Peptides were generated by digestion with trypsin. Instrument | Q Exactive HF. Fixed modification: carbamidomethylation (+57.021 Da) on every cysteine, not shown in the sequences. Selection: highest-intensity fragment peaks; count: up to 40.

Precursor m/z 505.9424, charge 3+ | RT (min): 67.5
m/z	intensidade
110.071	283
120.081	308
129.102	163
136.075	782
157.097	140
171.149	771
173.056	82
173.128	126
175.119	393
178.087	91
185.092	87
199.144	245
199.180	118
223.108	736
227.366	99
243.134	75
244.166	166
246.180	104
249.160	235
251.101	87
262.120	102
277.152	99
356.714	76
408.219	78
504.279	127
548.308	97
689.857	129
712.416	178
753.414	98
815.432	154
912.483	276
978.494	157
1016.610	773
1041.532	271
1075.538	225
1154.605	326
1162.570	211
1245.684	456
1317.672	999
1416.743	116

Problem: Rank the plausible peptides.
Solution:
1) VVYLEGCGPPLRR - 99%

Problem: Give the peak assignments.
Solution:
m/z 136.075: immonium Y
m/z 171.149: a2
m/z 175.119: y1
m/z 199.144: b2
m/z 243.134: internal LE
m/z 249.160: internal YL-CO
m/z 277.152: internal YL
m/z 912.483: y8
m/z 1041.532: y9
m/z 1154.605: y10
m/z 1317.672: y11
m/z 1416.743: y12

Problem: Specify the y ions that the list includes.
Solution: y1, y8, y9, y10, y11 and y12.

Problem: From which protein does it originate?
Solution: Tetraspanin-10 (TSPAN10, Q9H1Z9), residues 273 to 285.